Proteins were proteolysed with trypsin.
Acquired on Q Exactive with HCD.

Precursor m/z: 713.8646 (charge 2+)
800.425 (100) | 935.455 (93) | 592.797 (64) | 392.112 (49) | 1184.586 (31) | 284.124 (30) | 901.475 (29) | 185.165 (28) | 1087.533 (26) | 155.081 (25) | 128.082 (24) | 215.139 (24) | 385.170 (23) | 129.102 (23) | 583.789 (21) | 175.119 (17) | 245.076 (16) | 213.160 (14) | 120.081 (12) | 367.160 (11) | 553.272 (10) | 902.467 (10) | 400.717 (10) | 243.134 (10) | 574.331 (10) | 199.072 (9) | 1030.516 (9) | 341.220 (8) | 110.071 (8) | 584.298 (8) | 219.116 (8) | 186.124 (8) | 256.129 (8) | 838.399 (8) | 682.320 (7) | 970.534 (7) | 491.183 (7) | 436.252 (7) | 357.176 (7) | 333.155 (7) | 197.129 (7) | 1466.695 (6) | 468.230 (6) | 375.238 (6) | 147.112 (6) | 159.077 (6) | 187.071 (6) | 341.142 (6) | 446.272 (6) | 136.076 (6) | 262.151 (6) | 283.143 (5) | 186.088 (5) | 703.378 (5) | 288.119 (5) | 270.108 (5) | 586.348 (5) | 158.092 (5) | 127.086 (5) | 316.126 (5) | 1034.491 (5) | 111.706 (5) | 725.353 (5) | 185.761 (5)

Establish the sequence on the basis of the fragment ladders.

A precursor at m/z 713.8646 with charge 2+ means a neutral mass of 1425.715 Da.

y ions: C-terminus first, starting mass water plus a proton (19.018):
y1 175.119: +156.101 = R
y2 262.151: +87.032 = S
y3 375.238: +113.087 = L/I
y4 446.272: +71.034 = A
y5 574.331: +128.059 = Q
y6 703.378: +129.047 = E
y7 800.425: +97.047 = P
y8 901.475: +101.050 = T
y9 1030.516: +129.041 = E
y10 1087.533: +57.017 = G
y11 1184.586: +97.053 = P
Remaining mass between the last y ion and MH+: 242.14 = perhaps E + L/I, or K + N (order unknown)

Result: <242.14>PGETPEQALSR, incomplete where a mass is shown. Mass does not tell L from I, so L stands for either.

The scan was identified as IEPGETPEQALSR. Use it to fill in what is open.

Gap 242.14 -> IE (242.127)
The peptide's calculated mass is 1425.710 Da.

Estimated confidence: near certain, 99%
Fragment matches: 158.09: y1-NH3; 175.12: y1; 215.14: a2; 243.13: b2; 262.15: y2; 270.11: internal-GET-H2O; 284.12: internal-EPG; 288.12: internal-GET; 375.24: y3; 385.17: internal-PGET; 400.72: y7++; 446.27: y4; 574.33: y5; 583.79: y11-H2O++; 592.80: y11++; 703.38: y6; 800.43: y7; 901.48: y8; 1030.52: y9; 1087.53: y10; 1184.59: y11